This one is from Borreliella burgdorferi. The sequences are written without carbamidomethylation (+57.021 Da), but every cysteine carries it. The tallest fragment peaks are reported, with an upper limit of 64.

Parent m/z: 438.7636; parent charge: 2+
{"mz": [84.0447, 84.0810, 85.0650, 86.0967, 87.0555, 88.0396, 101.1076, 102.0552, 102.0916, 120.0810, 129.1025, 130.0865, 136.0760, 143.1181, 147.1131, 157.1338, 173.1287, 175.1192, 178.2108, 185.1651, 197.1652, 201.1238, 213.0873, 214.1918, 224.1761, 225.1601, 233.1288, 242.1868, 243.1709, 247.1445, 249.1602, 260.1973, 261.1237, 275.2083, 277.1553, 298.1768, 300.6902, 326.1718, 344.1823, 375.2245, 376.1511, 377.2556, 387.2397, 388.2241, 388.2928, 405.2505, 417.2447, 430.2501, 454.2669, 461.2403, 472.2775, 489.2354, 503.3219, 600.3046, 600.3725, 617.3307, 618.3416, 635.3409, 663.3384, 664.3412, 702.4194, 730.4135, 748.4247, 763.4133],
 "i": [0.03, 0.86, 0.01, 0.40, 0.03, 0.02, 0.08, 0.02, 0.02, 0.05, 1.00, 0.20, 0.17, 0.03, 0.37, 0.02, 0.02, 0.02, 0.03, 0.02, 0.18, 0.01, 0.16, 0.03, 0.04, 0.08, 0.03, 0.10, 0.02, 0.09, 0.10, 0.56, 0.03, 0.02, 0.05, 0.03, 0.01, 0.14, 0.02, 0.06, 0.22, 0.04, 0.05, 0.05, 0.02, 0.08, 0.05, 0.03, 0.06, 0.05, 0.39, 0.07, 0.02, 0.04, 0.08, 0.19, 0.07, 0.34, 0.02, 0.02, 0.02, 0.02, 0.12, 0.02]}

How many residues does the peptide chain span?
The peptide has 7 residues.

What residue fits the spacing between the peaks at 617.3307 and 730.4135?
Peak-to-peak difference 113.0828; matches leucine or isoleucine (L/I), residue mass 113.0841.

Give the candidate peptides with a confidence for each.
KLYPN[Deamidated]IK, 99%

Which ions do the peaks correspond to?
129.1025	y1-H2O
84.0810	immonium K-NH3
260.1973	y2
86.0967	immonium L/I
472.2775	y4
147.1131	y1
635.3409	y5
376.1511	internal-YPN[Deamidated]
130.0865	y1-NH3
617.3307	b5
136.0760	immonium Y
213.0873	internal-PN[Deamidated]
326.1718	internal-PN[Deamidated]I
748.4247	y6
249.1602	internal-LY-CO
242.1868	b2
405.2505	b3
225.1601	b2-NH3
101.1076	a1
618.3416	b5 isotope
489.2354	internal-LYPN[Deamidated]
375.2245	y3
454.2669	y4-H2O
388.2241	b3-NH3
277.1553	internal-LY
387.2397	b3-H2O
377.2556	a3
224.1761	b2-H2O
600.3046	b5-NH3
430.2501	precursor-NH3^2+
261.1237	internal-YP
233.1288	internal-YP-CO
214.1918	a2
243.1709	y2-NH3
730.4135	b6
702.4194	a6

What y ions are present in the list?
y1, y2, y3, y4, y5 and y6.

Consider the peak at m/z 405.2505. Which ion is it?
m/z 405.2505 corresponds to b3, i.e. the first 3 residues (KLY), charge 1+.

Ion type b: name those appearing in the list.
b2, b3, b5 and b6.

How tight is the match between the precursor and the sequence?
Calculation gives m/z 438.7631, hence an error of +1.1 ppm.